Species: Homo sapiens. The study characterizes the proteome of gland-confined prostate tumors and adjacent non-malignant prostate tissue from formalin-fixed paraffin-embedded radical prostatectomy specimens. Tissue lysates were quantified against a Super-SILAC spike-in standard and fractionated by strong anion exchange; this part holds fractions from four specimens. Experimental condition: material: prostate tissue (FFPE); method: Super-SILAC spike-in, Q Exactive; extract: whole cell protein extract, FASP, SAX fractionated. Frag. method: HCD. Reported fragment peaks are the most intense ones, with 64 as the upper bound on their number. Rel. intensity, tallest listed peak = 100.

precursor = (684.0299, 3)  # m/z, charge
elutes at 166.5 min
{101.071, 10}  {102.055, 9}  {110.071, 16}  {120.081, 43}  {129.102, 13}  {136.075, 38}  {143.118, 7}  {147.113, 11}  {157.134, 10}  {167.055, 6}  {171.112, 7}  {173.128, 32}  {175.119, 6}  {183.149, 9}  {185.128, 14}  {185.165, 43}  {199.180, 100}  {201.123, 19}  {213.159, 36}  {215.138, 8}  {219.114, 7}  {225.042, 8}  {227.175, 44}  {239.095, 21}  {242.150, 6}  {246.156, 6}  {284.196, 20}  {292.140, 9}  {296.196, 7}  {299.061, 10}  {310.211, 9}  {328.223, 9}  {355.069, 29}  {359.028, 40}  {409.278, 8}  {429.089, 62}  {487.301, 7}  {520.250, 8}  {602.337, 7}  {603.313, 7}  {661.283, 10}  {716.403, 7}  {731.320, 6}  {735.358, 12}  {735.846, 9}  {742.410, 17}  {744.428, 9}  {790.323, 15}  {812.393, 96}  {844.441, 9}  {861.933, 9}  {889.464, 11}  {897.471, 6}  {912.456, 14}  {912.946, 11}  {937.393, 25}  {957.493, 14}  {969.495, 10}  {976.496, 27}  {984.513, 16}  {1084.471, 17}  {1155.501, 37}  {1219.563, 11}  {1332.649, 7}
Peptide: ILTVPGHLDEMQ(deam)LDIQAR [55%] / ILTVPGHLDEMQLDIQ(deam)AR [45%]
These differ only in where the modification sits.
Measured neutral mass: 2049.068 Da
Fragment ions under the best match: 101.071 Imm-Q, 102.055 Imm-E, 110.071 Imm-H, 175.119 y1, 199.180 a2, 227.175 b2, 246.156 y2, 292.140 int. PGH, 310.211 b3-H2O, 328.223 b3, 409.278 b4-H2O, 487.301 y4, 520.250 int. PGHLD, 735.358 y12++, 812.393 y14++, 844.441 y7, 861.933 y15++, 912.456 y16++, 957.493 y8-H2O, 1219.563 y10, 1332.649 y11